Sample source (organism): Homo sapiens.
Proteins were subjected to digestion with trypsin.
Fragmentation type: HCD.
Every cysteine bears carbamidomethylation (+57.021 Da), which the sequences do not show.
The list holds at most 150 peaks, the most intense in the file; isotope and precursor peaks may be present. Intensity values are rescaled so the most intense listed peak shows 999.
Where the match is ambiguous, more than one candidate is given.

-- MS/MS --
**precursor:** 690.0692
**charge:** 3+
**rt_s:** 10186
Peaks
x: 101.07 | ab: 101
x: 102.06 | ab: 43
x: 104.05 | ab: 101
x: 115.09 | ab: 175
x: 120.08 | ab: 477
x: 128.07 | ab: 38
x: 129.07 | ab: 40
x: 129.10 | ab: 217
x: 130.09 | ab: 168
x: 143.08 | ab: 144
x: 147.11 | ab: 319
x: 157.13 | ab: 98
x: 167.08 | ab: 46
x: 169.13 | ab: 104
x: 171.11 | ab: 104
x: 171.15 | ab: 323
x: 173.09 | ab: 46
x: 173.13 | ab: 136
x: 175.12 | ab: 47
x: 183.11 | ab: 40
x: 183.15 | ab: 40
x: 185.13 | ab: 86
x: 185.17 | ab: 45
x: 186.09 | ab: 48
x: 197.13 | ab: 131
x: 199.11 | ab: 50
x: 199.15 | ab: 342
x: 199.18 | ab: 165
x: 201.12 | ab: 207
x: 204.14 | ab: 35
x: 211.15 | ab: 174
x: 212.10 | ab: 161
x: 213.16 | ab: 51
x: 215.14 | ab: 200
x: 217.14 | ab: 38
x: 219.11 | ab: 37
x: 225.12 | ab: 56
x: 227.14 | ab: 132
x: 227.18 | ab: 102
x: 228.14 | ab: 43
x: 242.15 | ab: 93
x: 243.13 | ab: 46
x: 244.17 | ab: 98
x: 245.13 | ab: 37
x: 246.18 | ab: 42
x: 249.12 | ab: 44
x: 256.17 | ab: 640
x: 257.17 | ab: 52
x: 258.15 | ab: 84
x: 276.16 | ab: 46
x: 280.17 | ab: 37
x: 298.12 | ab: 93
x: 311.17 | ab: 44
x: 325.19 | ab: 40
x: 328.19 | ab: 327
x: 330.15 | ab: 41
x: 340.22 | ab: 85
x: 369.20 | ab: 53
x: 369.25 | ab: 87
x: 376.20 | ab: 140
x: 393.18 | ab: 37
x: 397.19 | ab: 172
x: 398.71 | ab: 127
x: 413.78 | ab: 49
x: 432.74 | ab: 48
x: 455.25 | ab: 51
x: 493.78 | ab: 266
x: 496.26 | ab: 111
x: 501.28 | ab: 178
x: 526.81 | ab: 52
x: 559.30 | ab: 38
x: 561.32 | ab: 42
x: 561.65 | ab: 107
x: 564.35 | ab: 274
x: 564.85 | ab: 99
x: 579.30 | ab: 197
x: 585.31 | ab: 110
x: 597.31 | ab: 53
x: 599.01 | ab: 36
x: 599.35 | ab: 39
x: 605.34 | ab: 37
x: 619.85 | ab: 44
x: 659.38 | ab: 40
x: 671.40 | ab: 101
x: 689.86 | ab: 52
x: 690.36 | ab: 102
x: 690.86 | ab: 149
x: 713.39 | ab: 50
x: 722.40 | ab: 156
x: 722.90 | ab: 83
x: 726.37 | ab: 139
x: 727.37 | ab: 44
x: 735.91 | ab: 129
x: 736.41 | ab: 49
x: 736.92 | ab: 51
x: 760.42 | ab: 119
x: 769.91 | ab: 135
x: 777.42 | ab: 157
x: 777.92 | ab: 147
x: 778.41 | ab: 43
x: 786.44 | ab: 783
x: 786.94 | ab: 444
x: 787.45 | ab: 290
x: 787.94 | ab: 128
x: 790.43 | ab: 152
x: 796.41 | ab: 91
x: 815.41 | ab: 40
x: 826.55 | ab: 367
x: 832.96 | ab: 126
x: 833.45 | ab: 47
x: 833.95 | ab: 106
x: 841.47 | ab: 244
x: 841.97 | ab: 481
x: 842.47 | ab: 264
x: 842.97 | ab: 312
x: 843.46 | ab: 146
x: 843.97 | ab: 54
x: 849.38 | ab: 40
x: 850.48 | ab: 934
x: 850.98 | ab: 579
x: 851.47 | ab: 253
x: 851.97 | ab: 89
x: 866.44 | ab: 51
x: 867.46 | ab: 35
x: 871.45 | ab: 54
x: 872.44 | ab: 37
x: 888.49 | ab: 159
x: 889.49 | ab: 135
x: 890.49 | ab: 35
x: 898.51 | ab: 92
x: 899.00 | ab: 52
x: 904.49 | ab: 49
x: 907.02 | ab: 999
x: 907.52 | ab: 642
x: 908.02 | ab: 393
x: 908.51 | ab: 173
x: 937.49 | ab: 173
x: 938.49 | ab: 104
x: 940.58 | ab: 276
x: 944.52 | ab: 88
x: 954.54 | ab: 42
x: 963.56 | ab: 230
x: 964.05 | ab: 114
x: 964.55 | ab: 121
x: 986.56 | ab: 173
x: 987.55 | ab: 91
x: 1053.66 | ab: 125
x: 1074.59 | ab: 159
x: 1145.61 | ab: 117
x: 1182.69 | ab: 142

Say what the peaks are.
y1 (147.11) | y2 (276.16) | y9++ (564.35) | y11++ (671.40) | y12++ (735.91) | y13++ (786.44) | y14++ (850.48) | y15++ (907.02) | y16++ (963.56) | b2 (143.08) | b3 (256.17) | b4 (369.25) | y1-H2O (129.10) | y1-NH3 (130.09) | y2-H2O (258.15) | y14-H2O++ (841.47) | y14-NH3++ (841.97) | y15-NH3++ (898.51) | a2 (115.09) | imm(Q) (101.07) | imm(E) (102.06) | b3 iso1 (257.17) | y12++ iso1 (736.41) | y13++ iso1 (786.94) | y13++ iso2 (787.45) | y13++ iso3 (787.94) | y14-NH3++ iso1 (842.47) | y14-NH3++ iso2 (842.97) | y14++ iso1 (850.98) | y14++ iso2 (851.47) | y15++ iso1 (907.52) | y15++ iso2 (908.02) | y15++ iso3 (908.51)

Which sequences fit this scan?
AAILQTEVDALRLRLEEK
Confidence: 99%

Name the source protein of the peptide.
ERC protein 2 (ERC2, O15083), residues 485 to 502; it is shared, with other genes numbering 1.

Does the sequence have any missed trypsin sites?
Total missed: 2 (after R12 and R14).